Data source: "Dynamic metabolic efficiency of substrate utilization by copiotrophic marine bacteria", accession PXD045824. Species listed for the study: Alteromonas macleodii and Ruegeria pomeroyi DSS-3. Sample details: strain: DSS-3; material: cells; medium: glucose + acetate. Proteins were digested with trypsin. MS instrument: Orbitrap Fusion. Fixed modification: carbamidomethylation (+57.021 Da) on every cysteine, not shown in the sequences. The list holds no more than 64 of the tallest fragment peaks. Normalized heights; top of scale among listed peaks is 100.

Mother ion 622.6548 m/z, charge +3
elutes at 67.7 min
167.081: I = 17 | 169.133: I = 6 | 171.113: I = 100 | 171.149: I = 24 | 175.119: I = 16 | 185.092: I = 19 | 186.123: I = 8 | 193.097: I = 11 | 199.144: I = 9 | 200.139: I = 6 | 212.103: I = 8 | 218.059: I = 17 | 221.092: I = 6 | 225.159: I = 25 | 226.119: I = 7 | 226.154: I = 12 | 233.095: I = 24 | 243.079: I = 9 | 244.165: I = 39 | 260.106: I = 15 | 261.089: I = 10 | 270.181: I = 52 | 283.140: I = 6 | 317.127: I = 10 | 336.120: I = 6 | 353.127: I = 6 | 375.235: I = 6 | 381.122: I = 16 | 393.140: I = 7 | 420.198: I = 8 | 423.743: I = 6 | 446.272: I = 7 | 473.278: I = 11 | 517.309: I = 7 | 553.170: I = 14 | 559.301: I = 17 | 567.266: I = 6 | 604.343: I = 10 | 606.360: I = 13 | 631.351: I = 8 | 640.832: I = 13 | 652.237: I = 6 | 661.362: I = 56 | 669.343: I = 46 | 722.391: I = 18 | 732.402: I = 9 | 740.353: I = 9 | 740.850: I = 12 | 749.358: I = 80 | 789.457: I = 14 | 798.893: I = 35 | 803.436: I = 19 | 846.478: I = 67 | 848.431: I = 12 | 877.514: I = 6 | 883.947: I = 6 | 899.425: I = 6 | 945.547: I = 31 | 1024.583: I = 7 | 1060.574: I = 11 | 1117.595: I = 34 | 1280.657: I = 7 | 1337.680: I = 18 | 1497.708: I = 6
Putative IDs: {"VAVVCGYGDVGKGSAASLR": "near certain"}
Elemental formula: C79H132N24O26S | Mass error: -2.1 ppm | Share of listed intensity explained: 72% | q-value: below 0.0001 | Organism: Ruegeria pomeroyi
Fragment annotation: {"b2": 171.113, "b7": 749.358, "y9": 846.478, "y7": 661.362, "b3": 270.181, "y14++": 669.343, "y16++": 798.893, "y12": 1117.595, "y10": 945.547, "int VV-CO": 171.149, "y14": 1337.680, "y12++": 559.301, "int CG": 218.059, "int CGY": 381.122, "y1": 175.119, "int VC": 260.106, "y8": 789.457, "y13++": 640.832, "y15-NH3++": 740.850, "y17++": 848.431, "y10++": 473.278, "y11": 1060.574, "int GY-CO": 193.097, "y6": 604.343, "int VCG": 317.127, "int VV": 199.144, "y15-H2O++": 740.353, "int GK": 186.123, "int GYGD": 393.140, "y5": 517.309, "y13": 1280.657, "y4": 446.272, "int YGD": 336.120, "y3": 375.235, "y15": 1497.708, "y9++": 423.743, "y18++": 883.947, "int GY": 221.092}